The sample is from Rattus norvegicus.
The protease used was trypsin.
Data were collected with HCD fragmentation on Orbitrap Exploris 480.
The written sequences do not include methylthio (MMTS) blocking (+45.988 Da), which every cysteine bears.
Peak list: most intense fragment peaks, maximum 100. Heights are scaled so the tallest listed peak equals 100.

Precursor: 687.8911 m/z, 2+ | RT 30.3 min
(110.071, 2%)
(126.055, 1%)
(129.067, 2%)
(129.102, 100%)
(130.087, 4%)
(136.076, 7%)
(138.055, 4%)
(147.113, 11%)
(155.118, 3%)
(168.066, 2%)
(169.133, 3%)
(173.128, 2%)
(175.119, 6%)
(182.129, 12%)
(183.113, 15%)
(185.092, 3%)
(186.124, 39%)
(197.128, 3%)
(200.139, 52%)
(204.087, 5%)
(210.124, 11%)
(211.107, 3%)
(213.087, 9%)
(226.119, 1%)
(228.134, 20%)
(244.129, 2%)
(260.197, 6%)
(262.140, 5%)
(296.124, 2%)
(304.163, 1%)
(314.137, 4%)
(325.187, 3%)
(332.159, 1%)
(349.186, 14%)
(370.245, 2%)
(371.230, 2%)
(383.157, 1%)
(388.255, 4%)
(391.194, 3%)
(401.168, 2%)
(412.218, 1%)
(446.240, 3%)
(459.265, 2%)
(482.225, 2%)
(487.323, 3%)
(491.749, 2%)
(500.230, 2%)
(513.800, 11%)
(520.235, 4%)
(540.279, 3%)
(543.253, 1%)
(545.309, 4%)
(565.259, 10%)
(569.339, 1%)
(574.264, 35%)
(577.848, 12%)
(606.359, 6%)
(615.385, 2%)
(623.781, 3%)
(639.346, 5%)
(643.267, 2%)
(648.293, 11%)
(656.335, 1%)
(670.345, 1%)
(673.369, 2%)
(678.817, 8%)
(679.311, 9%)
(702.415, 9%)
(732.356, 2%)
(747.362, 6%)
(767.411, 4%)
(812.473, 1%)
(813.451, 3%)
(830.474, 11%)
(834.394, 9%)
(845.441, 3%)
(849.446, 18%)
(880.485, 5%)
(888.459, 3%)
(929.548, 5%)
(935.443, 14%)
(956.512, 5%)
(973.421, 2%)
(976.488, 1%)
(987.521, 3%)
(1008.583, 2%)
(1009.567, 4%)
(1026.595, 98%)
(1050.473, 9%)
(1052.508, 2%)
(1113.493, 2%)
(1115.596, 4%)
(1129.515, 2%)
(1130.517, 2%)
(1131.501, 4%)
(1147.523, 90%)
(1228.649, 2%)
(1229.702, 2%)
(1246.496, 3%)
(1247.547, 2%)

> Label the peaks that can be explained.
mz,ion
147.113,y1
260.197,y2
388.255,y3
487.323,y4
615.385,y5
702.415,y6
830.474,y7
929.548,y8
1026.595,y9
513.800,y9++
577.848,y10++
606.359,y11++
349.186,b3
446.240,b4
545.309,b5
673.369,b6
888.459,b8
987.521,b9
1115.596,b10
129.102,y1-H2O
130.087,y1-NH3
370.245,y3-H2O
371.230,y3-NH3
812.473,y7-H2O
813.451,y7-NH3
1008.583,y9-H2O
1009.567,y9-NH3
569.339,y10-NH3++
332.159,b3-NH3
656.335,b6-NH3
325.187,PVQ internal
412.218,PVQS internal
540.279,PVQSQ internal
639.346,PVQSQV internal
136.076,imm Y

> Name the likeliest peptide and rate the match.
#1 YGKPVQSQVQLK (very high)

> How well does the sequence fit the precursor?
Theoretical m/z = 687.8906, thus error = +0.7 ppm.

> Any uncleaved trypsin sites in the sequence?
None.